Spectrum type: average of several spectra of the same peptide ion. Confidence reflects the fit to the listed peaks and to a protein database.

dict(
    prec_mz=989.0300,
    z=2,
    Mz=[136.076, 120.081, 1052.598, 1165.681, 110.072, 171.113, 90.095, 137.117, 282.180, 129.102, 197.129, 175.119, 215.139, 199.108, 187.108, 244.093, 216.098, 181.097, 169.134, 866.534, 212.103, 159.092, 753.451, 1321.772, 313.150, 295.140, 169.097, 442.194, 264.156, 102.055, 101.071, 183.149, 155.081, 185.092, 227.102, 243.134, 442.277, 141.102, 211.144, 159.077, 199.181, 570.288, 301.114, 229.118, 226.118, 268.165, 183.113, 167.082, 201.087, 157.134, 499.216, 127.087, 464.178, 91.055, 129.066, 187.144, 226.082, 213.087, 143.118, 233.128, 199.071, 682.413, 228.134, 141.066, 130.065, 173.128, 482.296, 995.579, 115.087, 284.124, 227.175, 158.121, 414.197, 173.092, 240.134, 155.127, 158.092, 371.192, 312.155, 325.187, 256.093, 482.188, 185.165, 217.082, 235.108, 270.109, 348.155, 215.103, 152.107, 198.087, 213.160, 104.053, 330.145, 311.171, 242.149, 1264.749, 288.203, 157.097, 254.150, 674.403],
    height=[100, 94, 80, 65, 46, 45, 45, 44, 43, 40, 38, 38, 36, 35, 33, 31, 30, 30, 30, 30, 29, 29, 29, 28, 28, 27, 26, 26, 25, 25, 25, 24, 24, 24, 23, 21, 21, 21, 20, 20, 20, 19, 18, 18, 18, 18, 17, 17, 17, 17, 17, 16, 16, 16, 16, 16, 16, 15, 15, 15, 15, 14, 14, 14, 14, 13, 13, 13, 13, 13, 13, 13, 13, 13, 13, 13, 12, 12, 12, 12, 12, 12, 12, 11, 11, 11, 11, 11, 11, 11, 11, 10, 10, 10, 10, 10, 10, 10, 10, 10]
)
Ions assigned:
* 282.180 = y2 +PR[Label:13C(6)15N(4)]
* 482.296 = y4 +SL
* 682.413 = y6 +LS
* 753.451 = y7 +A
* 866.534 = y8 +I
* 995.579 = y9 +E
* 1052.598 = y10 +G
* 1165.681 = y11 +L
* 1264.749 = y12 +V
* 1321.772 = y13 +G
* 215.103 = b2 +DV
* 312.155 = b3 +P
* 187.108 = a2
* 102.055 = imm. E
Peptide: DVPTNEGVLGEIALSSLPR[Label:13C(6)15N(4)]
Chance of being right: 99%
PTMs: a heavy SILAC label on R19
Molecular formula: C79[13C]6H143N19[15N]4O30
Matched intensity: 18%
Protein match: Glutamate synthase [NADPH] large chain (gltB, P09831)
Residues: 118-136
Order not shown by the fragments: D1-V2, T4-E6, L14-S15, S16-L17, P18-R19

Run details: The sample was prepared from Escherichia coli. Method used for fragmentation: HCD.